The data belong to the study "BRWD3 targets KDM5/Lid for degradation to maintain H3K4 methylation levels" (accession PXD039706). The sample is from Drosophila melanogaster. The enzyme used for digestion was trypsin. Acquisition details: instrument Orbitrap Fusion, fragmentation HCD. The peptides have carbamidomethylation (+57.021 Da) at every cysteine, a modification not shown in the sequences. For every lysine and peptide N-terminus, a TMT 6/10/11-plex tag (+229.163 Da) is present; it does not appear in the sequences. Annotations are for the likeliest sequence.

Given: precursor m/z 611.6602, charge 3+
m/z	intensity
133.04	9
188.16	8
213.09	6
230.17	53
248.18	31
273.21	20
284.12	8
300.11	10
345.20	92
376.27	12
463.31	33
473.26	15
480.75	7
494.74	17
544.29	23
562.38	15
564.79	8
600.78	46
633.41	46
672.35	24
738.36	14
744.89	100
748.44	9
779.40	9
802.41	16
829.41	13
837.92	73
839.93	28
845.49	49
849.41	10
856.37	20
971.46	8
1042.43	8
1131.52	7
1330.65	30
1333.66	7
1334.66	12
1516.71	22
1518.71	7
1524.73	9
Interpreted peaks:
ion	m/z
y1 +K	376.27
y2 +S	463.31
y3 +V	562.38
y4 +A	633.41
y5 +D	748.44
y6 +P	845.49
y12++	744.89
b1 +N[Deamidated]	345.20
b3 +GA	473.26
b4 +A	544.29
b5 +Q	672.35
b7++ +CR	494.74
b9++ +PD	600.78
b7-NH3	971.46
internal PD	213.09
internal PDA	284.12
Imm-C(cam)	133.04
cleaved tag	230.17
Possible peptides:
  N[Deamidated]GAAQCRPDAVSK - 99%
PTMs: deamidation on N1; Monoisotopic mass: 1831.9616 Da; Mass error: -1.6 ppm; Intensity explained: 61%; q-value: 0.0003; Measured neutral mass: 1831.959 Da; Residues whose order the peaks leave open: G2-A3, C6-R7